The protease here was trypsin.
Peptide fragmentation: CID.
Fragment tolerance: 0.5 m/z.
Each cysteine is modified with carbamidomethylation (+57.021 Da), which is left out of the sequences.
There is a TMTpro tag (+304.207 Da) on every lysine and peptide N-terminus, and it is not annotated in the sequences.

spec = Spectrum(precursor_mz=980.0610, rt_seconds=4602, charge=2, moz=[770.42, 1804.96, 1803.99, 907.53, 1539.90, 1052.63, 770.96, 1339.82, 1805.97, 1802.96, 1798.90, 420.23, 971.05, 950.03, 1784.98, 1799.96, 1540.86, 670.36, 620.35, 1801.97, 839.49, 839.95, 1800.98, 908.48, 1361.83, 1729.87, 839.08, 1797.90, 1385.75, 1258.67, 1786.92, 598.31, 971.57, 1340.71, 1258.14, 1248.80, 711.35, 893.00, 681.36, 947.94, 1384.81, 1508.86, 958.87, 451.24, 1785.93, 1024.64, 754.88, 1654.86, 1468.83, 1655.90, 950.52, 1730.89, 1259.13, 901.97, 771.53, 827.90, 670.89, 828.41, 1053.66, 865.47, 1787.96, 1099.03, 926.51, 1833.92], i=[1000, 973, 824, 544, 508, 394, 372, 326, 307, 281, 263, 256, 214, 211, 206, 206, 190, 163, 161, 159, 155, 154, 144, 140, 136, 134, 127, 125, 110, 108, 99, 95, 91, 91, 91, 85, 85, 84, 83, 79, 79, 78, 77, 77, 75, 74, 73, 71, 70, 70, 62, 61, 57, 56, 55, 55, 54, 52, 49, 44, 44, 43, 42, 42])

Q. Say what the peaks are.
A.
- y3, 451.24
- y4, 598.31
- y5, 711.35
- y7, 907.53
- y8, 1339.82
- y8^2+, 670.36
- y9, 1468.83
- y10, 1539.90
- y10^2+, 770.42
- b1, 420.23
- b3, 620.35
- b4, 1052.63
- b6, 1248.80
- b7, 1361.83
- b7^2+, 681.36
- b8, 1508.86
- b10, 1784.98
- b10^2+, 893.00
- a4, 1024.64
- p-H2O^2+, 971.05
- y7 isotope, 908.48
- b4 isotope, 1053.66
- y8 isotope, 1340.71
- y10 isotope, 1540.86
- b10 isotope, 1785.93

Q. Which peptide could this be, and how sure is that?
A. DAEKPVLFFER
Confidence: 99%